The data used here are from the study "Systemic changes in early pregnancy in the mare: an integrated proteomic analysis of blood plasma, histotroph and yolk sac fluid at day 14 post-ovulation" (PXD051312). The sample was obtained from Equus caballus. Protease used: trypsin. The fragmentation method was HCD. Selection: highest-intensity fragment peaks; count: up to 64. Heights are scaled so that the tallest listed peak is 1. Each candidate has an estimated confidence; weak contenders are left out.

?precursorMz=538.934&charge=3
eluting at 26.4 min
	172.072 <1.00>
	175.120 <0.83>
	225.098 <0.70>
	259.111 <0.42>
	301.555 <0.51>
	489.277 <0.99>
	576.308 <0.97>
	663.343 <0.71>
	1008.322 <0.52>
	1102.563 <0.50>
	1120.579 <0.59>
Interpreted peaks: 172.072 [b2], 489.277 [y5], 576.308 [y6], 175.120 [y1], 663.343 [y7], 225.098 [internal SH], 1120.579 [y11], 1102.563 [y11-H2O]
Match: NGVSHKVDDSSGSIGR (prob. 90%)
Modified residues: none
Share of listed intensity explained: 81%
Cleavages seen: 6 of 15
Measured neutral mass: 1613.780 Da
Residues the ladder does not order: N1-G2, V3-H5, K6-D9, G12-G15